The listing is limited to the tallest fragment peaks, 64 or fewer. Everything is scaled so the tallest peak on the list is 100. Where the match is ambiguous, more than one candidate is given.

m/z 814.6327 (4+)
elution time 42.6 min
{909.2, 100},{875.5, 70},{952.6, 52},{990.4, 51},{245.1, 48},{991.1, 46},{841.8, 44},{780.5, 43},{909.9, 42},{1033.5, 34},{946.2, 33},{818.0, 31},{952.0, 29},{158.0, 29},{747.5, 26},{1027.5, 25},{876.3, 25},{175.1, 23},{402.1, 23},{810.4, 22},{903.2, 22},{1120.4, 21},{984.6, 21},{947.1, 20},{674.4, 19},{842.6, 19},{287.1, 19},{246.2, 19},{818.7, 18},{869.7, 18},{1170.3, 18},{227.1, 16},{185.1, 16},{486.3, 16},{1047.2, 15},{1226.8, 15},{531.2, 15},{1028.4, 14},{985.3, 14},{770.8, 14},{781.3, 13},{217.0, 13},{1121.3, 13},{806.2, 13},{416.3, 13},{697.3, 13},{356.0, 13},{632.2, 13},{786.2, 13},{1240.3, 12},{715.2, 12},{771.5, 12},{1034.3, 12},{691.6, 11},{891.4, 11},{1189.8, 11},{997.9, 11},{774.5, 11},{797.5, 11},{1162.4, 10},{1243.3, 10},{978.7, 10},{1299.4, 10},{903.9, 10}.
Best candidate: GTQIEENPLEENILAGEAASQAGDSGNEAANR
Certainty: 0.90
Mods: none | Molecular formula: C131H211N41O56 | Intensity explained: 16% | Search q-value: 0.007 | Protein match: Ankyrin repeat and IBR domain-containing protein 1 (ANKIB1, Q9P2G1) | Protein positions: 1034-1065 | Residues whose order the peaks leave open: G1-Q3, I4-G16, E17-Q21, D24-G26, N27-N31
What each peak is: y(1)-NH3+ at 158.0; y(1)+ at 175.1; b(3)+ at 287.1; y(11)++ at 531.2; y(6)+ at 674.4; y(16)++ at 774.5; prec-H2O++++ at 810.4; b(18)-H2O++ at 946.2; y(10)+ at 990.4; b(23)++ at 1162.4

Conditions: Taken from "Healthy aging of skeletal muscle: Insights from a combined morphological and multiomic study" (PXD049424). Origin (species): Homo sapiens. The sample: material: skeletal muscle biopsy; clinical group: healthy (no neuromuscular disorder); extract: whole tissue protein lysate, tryptic digest. Protein digestion was performed with trypsin. How were the spectra acquired? On Orbitrap Fusion Lumos, using HCD. The fragment scans are low resolution (about ±0.5 m/z).